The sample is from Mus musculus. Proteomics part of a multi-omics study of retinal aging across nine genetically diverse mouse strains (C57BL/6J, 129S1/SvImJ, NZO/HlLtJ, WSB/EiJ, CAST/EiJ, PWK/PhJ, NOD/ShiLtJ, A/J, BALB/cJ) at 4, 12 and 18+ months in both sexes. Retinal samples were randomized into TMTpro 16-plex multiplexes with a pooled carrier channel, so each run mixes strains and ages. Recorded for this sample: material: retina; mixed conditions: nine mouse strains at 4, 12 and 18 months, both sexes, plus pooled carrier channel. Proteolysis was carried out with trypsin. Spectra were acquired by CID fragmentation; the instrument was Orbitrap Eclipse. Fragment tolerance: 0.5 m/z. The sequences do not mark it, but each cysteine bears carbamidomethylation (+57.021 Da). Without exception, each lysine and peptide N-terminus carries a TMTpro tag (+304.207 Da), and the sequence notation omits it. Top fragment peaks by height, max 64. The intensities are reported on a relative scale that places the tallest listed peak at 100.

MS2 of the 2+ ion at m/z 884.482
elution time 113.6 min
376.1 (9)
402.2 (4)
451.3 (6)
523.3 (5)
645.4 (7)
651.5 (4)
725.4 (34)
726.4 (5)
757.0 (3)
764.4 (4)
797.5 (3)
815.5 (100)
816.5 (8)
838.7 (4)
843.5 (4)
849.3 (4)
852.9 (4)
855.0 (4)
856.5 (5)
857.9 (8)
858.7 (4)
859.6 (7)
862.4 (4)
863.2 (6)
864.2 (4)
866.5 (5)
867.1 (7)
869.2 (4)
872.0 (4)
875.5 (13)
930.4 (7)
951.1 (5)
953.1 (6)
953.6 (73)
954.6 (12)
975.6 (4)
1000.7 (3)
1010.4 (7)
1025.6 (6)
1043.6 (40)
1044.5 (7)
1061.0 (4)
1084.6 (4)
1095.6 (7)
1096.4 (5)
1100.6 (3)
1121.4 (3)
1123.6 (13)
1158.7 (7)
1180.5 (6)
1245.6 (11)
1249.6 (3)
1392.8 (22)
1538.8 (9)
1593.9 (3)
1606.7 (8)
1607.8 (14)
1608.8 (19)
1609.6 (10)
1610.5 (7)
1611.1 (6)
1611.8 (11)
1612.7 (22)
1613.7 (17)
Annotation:
y9	815.5
b6	953.6
y11	1043.6
b4	725.4
y14	1392.8
b8	1123.6
prec-H2O++	875.5
b6 13C	954.6
y13	1245.6
b1	376.1
y9 13C	816.5
y7	645.4
y11 13C	1044.5
a8	1095.6
y10	930.4
y12	1158.7
b7	1010.4
b9	1180.5
y11-H2O	1025.6
b2	523.3
b4 13C	726.4
y4	402.2
b5	838.7
b14	1593.9
y9-H2O	797.5
b10-H2O	1249.6
Matches:
#1 AFSDLDGIGSVLGGR (0.99)
Modifications: only the fixed ones | Elemental formula: C71[13C]7H127N19[15N]2O25 | Calculated mass: 1766.9488 Da | Explained intensity: 63% | Backbone bonds with an ion: 11 of 14 | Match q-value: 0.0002 | Source protein: Prominin-1 (Prom1, O54990) | Position in protein: 227-241 | Taxon: Mus musculus | Precursor neutral mass: 1766.949 Da | Order taken from the database: S10-V11, L12-G14